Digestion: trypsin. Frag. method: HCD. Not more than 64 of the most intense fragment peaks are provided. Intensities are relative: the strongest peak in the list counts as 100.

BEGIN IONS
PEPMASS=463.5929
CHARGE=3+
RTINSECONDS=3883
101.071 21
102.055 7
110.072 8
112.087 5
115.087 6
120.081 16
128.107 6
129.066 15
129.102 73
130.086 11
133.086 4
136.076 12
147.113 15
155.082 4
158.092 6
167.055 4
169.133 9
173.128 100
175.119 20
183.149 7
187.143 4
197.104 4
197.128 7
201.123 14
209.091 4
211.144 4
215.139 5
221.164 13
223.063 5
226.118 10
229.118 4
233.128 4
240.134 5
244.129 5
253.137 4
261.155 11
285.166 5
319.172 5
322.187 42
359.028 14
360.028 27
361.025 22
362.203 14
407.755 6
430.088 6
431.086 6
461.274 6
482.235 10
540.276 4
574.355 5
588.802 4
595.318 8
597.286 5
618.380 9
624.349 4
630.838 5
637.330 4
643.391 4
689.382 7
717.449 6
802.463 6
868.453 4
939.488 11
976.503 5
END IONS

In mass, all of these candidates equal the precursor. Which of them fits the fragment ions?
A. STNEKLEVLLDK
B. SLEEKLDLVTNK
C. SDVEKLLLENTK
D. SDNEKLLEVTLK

B.

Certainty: 0.99
Assigned peaks:
mz,ion
102.055,E immonium
129.102,y1-H2O
130.086,y1-NH3
147.113,y1
173.128,a2
201.123,b2
244.129,y2-NH3
261.155,y2
362.203,y3
461.274,y4
574.355,y5
689.382,y6
802.463,y7